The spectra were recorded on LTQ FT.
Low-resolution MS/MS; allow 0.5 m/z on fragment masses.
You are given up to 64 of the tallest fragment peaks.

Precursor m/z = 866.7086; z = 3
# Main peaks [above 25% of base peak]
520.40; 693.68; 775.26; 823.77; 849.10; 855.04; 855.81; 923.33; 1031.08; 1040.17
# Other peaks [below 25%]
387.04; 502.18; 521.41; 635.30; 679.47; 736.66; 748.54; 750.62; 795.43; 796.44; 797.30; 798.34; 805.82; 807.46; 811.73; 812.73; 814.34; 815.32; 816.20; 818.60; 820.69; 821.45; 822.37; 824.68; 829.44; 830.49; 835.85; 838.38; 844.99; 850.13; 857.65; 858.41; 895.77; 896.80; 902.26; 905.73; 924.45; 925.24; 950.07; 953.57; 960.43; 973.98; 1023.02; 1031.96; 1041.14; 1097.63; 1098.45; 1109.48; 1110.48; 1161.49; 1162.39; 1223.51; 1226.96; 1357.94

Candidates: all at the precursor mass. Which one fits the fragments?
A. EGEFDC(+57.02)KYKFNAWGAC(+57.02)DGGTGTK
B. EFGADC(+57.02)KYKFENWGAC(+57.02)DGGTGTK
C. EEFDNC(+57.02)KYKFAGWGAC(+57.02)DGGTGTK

It is B, EFGADC(+57.02)KYKFENWGAC(+57.02)DGGTGTK. Looking at matched b and y ions, we get 9 for A, 16 for B and 10 for C.

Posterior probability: 0.99
Explained peaks: y18²⁺ or b17²⁺ 1040.17; y10 923.33; y18³⁺ or b17³⁺ 693.68; y6 520.40; b17-H2O²⁺ or y18-H2O²⁺ 1031.08; y22³⁺ 823.77; y8 795.43; y19²⁺ 1097.63; y21²⁺ 1161.49; y10 isotope 924.45; y7 635.30; y12 1223.51; y11 1109.48; y16²⁺ 895.77; b11-H2O²⁺ 679.47; y15²⁺ 814.34; y14²⁺ 750.62; y6 isotope 521.41; y11 isotope 1110.48; b13²⁺ 838.38; b13-H2O²⁺ 829.44; b15²⁺ 902.26